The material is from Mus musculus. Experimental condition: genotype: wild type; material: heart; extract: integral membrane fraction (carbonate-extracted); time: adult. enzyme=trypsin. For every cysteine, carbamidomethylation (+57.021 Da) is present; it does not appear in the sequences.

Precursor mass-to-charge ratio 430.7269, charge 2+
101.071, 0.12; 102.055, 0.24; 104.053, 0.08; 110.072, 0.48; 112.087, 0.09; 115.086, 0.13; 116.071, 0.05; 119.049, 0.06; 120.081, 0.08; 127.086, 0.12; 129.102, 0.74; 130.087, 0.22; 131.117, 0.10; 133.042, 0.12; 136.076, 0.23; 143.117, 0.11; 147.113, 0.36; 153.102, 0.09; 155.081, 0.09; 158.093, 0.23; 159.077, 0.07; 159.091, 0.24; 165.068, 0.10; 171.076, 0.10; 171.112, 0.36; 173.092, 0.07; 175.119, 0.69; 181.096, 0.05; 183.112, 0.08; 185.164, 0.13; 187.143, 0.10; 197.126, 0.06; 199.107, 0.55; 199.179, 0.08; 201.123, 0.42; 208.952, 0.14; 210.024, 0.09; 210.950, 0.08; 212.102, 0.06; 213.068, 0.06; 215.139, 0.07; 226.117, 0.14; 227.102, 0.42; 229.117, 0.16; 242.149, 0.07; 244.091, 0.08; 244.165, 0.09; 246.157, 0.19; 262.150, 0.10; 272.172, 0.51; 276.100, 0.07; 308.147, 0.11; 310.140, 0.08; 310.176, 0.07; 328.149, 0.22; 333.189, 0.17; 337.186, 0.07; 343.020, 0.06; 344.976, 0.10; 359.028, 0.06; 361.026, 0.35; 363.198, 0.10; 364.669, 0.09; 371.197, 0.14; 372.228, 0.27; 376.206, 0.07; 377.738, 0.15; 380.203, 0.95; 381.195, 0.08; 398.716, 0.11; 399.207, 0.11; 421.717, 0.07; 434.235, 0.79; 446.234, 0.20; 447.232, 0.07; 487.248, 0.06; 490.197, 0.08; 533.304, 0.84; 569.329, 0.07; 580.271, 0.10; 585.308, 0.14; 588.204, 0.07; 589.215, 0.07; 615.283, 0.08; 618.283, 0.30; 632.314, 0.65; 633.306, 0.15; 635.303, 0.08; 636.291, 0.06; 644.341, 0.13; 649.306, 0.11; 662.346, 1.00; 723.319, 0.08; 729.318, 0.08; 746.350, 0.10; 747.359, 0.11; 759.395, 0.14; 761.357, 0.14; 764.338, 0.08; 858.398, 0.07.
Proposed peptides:
1. TPEVTASR [high, 99%]
Modified residues: none | Error: -0.8 ppm | Matched intensity: 37% | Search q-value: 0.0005 | Observed mass: 859.439 Da
Explained peaks: 662.346 y6 | 380.203 y7^2 | 533.304 y5 | 434.235 y4 | 175.119 y1 | 199.107 b2 | 171.112 a2 | 102.055 E immonium | 158.093 y1-NH3 | 328.149 b3 | 333.189 y3 | 371.197 y7-H2O^2 | 759.395 y7 | 644.341 y6-H2O | 262.150 y2 | 112.087 R-NH3 immonium | 310.140 b3-H2O | 421.717 parent-H2O^2 | 181.096 b2-H2O